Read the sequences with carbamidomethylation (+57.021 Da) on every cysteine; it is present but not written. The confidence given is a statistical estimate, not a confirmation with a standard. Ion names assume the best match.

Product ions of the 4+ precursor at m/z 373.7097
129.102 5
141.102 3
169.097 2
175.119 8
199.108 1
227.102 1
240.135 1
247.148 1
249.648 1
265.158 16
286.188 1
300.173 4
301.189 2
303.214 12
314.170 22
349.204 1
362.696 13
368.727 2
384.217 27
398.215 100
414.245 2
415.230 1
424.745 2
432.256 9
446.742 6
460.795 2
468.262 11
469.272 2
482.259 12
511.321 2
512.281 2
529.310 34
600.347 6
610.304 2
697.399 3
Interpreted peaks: 175.119 y1 +R | 303.214 y2 +K | 697.399 y6 | 349.204 y6^2+ | 314.170 b5^2+ | 398.215 b7^2+ +AP | 286.188 y2-NH3 | 610.304 b5-NH3 | 141.102 internal AP-CO | 169.097 internal AP | 199.108 internal PE-CO | 227.102 internal PE
Likeliest peptide: DQARRAPEPPAKR
Match confidence: moderate
Close rivals: DQARRAPPEPAKR (very low)
The order of two neighbouring residues is in doubt.
Observed mass: 1490.810 Da

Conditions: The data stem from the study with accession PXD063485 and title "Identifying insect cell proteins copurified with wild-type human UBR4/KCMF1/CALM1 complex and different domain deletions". Species of origin: Trichoplusia ni. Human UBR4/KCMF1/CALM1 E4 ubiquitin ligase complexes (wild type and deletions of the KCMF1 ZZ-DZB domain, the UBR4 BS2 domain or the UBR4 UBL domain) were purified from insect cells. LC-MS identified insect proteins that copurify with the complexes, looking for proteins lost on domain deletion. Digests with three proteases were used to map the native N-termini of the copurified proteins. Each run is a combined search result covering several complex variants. Recorded for this sample: strain: High Five cells; material: purified recombinant human UBR4/KCMF1/CALM1 complex with copurified insect proteins; extract: HisTrap affinity and size-exclusion purification. Enzyme used for proteolysis: Asp-N. Acquired on Orbitrap Exploris 480 with HCD.